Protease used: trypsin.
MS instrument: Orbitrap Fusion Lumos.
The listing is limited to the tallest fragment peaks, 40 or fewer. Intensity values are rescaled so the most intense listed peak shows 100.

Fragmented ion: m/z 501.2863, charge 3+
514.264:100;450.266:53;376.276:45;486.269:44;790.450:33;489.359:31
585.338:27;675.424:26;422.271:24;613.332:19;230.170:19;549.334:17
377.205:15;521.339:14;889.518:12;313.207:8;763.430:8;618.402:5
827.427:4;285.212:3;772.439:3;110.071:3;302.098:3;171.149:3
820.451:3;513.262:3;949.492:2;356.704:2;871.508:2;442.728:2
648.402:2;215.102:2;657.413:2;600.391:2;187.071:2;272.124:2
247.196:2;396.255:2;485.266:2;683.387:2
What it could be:
#1 [TMT6plex]-M[Oxidation]HVVDGEIK[TMT6plex] (prob. 99%)
Elemental formula: C60[13C]8H114N14[15N]2O19S
Calculated monoisotopic mass: 1500.8376 Da
Share of listed intensity explained: 89%
Cleavages seen: 8 of 8
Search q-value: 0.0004
Stretches of unproven order: none
Fragment matches:
514.264:100 <b2>;450.266:53 <b2-64>;376.276:45 <y1>;486.269:44 <a2>;790.450:33 <y5>;489.359:31 <y2>
585.338:27 <a3>;675.424:26 <y4>;422.271:24 <?>;613.332:19 <b3>;230.170:19 <tag ion>;549.334:17 <b3-64>
377.205:15 <b1>;521.339:14 <?>;889.518:12 <y6>;313.207:8 <?>;763.430:8 <b5-64>;618.402:5 <y3>
827.427:4 <b5>;285.212:3 <?>;772.439:3 <y5-18>;110.071:3 <immonium H>;302.098:3 <int. DGE>;171.149:3 <?>
820.451:3 <b6-64>;513.262:3 <?>;949.492:2 <b7-64>;356.704:2 <b4(2+)>;871.508:2 <y6-18>;442.728:2 <b6(2+)>
648.402:2 <b4-64>;215.102:2 <int. VD>;657.413:2 <y4-18>;600.391:2 <y3-18>;187.071:2 <int. GE>;272.124:2 <int. VDG>
247.196:2 <?>;396.255:2 <?>;485.266:2 <?>;683.387:2 <?>